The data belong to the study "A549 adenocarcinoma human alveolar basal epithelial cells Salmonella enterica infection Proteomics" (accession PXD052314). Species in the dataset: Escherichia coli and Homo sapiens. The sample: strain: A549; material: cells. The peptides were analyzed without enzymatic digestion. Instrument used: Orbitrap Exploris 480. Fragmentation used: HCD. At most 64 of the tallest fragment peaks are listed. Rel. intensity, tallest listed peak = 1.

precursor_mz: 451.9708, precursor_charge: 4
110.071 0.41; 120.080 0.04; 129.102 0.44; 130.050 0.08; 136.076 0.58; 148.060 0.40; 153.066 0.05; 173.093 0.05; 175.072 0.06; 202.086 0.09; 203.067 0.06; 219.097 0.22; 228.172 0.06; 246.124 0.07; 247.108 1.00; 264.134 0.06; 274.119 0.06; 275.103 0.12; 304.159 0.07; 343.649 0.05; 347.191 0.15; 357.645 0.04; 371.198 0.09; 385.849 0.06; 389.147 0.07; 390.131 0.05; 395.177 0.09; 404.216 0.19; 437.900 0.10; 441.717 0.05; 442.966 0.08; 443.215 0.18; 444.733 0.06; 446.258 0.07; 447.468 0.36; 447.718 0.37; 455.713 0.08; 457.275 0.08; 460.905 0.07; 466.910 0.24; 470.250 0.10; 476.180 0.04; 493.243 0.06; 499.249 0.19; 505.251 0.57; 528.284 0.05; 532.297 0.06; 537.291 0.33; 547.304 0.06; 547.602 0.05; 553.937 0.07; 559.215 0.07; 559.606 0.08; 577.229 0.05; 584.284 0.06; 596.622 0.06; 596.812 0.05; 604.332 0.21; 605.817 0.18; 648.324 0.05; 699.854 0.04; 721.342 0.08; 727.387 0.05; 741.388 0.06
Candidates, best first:
1. QYDSTHGKFHGTVKAE (prob. 99%)
Error: +0.0 ppm
Matched intensity: 64%
Bond coverage: 14 of 15
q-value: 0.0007
From protein: Glyceraldehyde-3-phosphate dehydrogenase (GAPDH, P04406)
Taxon: Homo sapiens
Observed mass: 1803.854 Da
Order not fixed by the main ion series: G7-K8
Assignments:
m/z 148.060: y1+
m/z 219.097: y2+
m/z 347.191: y3+
m/z 446.258: y4+
m/z 547.304: y5+
m/z 604.332: y6+
m/z 741.388: y7+
m/z 371.198: y7++
m/z 444.733: y8++
m/z 537.291: y10++
m/z 605.817: y11++
m/z 404.216: y11+++
m/z 437.900: y12+++
m/z 699.854: y13++
m/z 466.910: y13+++
m/z 505.251: y14+++
m/z 559.606: y15+++
m/z 130.050: y1-H2O+
m/z 528.284: y10-H2O++
m/z 596.812: y11-H2O++
m/z 274.119: b2-H2O+
m/z 275.103: b2-NH3+
m/z 389.147: b3-H2O+
m/z 390.131: b3-NH3+
m/z 476.180: b4-H2O+
m/z 577.229: b5-H2O+
m/z 357.645: b6-H2O++
m/z 264.134: a2+
m/z 447.468: p-H2O++++
m/z 447.718: p-NH3++++
m/z 175.072: int DS-CO
m/z 203.067: int DS
m/z 228.172: int VK
m/z 470.250: int HGKF
m/z 110.071: imm. H
m/z 120.080: imm. F
m/z 136.076: imm. Y